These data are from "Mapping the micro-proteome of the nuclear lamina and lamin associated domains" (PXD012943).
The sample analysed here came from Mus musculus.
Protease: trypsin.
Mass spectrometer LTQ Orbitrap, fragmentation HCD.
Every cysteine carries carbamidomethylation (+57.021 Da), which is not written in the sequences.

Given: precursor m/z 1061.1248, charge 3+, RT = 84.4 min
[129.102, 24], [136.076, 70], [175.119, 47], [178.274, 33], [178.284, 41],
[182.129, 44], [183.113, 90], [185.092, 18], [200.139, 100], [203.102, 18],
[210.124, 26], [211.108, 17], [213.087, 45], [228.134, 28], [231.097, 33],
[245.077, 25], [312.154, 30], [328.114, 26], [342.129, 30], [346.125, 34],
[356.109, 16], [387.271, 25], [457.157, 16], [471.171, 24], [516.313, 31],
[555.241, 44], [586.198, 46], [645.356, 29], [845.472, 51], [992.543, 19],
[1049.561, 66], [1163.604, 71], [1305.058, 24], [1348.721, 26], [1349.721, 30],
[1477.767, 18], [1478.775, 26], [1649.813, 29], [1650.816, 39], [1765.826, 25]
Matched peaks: 175.119 [y1 +R]; 387.271 [y3 +VL]; 516.313 [y4 +E]; 645.356 [y5 +E]; 845.472 [y7 +SL]; 992.543 [y8 +F]; 1049.561 [y9 +G]; 1163.604 [y10 +N]; 1348.721 [y12 +GK]; 1477.767 [y13 +E]; 1649.813 [y15 +GD]; 228.134 [b2 +QV]; 210.124 [b2-H2O]; 211.108 [b2-NH3]; 312.154 [b3-NH3]; 555.241 [b5-H2O]; 200.139 [a2]; 185.092 [int. DP-CO]; 203.102 [int. TE-CO]; 213.087 [int. DP]; 231.097 [int. TE]; 245.077 [int. ED]; 328.114 [int. DPD]; 342.129 [int. EDP]; 346.125 [int. TED]; 457.157 [int. EDPD]; 471.171 [int. PDEE]; 586.198 [int. PDEED]; 1349.721 [y12 iso1]; 1478.775 [y13 iso1]; 1650.816 [y15 iso1]
Best hit: QVTEDPDEEDEEDGDEGKNGFSLEEVLR at M+1
Probability correct: 0.30
Other contenders: anything else (prob. 0.70)
Neutral mass: 3180.353 Da (M+1 peak)